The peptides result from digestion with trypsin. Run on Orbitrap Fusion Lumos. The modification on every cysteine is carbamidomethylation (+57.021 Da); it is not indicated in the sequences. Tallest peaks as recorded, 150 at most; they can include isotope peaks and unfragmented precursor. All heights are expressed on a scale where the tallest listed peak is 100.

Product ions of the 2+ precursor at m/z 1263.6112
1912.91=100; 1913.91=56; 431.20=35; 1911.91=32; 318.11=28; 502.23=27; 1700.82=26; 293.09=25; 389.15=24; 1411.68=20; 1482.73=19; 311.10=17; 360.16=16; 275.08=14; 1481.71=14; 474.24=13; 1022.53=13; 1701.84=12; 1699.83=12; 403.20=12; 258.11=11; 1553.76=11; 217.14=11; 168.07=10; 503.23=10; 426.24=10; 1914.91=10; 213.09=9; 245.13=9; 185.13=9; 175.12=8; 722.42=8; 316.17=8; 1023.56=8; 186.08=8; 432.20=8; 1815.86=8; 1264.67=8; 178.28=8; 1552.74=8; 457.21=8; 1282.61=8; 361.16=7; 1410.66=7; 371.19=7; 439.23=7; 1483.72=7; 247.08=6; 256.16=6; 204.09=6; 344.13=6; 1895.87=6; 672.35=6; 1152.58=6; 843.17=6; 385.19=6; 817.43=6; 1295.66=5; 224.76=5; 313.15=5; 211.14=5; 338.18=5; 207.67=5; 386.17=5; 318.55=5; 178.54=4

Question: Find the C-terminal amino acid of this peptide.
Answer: R = arginine.

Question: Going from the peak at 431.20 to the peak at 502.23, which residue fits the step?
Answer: Gap: 71.03 | Match: alanine (A) | Residue mass: 71.04

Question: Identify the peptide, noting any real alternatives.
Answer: ADMIAIPDFAAGAMENWGLITYR - 99%

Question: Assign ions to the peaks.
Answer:
ion	m/z
y1	175.12
int. MIA	316.17
b3	318.11
y2	338.18
int. DMI	360.16
int. DMI M+1	361.16
int. GAME	389.15
a4	403.20
b4	431.20
b4 M+1	432.20
y3	439.23
a5	474.24
b5	502.23
b5 M+1	503.23
y6	722.42
y8	1022.53
y10	1282.61
y12	1410.66
y13	1481.71
y14	1552.74
y15	1699.83
y17	1911.91

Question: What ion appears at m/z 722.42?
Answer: m/z 722.42, ion y6, the last 6 residues (GLITYR), charge 1+.

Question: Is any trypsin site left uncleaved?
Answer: None were missed.